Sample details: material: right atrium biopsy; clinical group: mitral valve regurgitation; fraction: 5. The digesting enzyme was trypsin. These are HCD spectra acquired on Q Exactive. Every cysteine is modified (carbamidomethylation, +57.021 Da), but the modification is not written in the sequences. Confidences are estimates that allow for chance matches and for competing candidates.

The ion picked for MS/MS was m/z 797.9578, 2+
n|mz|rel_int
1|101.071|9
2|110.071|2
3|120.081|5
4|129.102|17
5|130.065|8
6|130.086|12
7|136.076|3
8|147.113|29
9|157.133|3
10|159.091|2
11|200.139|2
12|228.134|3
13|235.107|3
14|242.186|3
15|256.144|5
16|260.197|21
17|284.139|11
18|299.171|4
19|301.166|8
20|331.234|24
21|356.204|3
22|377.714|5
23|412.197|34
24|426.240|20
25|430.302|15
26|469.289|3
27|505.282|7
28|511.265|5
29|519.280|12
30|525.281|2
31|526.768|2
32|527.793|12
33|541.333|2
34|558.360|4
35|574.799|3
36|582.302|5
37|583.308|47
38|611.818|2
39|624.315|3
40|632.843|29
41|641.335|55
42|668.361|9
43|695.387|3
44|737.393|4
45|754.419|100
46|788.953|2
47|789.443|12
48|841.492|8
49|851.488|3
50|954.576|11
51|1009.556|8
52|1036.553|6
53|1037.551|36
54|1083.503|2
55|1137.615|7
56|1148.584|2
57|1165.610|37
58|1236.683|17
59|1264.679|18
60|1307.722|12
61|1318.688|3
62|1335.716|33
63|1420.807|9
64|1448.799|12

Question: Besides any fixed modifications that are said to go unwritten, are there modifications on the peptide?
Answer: No, there is none to report.

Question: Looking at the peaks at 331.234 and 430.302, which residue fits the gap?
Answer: gap=99.068; residue=valine (V); residue mass=99.068

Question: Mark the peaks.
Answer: 147.11 is y1, 260.20 is y2, 331.23 is y3, 430.30 is y4, 558.36 is y5, 841.49 is y7, 954.58 is y8, 356.20 is b3, 469.29 is b4, 641.34 is b6, 754.42 is b7, 377.71 is b7(2+), 426.24 is b8(2+), 1037.55 is b9, 519.28 is b9(2+), 1165.61 is b10, 583.31 is b10(2+), 1264.68 is b11, 632.84 is b11(2+), 1335.72 is b12, 668.36 is b12(2+), 1448.80 is b13, 129.10 is y1-H2O, 130.09 is y1-NH3, 242.19 is y2-H2O, 541.33 is y5-NH3, 624.32 is b6-NH3, 737.39 is b7-NH3, 1148.58 is b10-NH3, 574.80 is b10-NH3(2+), 1318.69 is b12-NH3, 1009.56 is a9, 1137.62 is a10, 1236.68 is a11, 1307.72 is a12, 1420.81 is a13, 788.95 is p-H2O(2+), 789.44 is p-NH3(2+), 200.14 is internal-QV-CO, 228.13 is internal-QV, 256.14 is internal-PW-CO, 284.14 is internal-PW, 299.17 is internal-QLG, 412.20 is internal-PWQ, 511.27 is internal-PWQV, 525.28 is internal-LPWQ, 582.30 is internal-PWQVA, 695.39 is internal-PWQVAI, 101.07 is immonium Q, 159.09 is immonium W

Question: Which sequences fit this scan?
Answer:
1) RAQLGDLPWQVAIK (prob. 0.99)

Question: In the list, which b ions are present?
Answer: b3, b4, b6, b7, b8, b9, b10, b11, b12 and b13.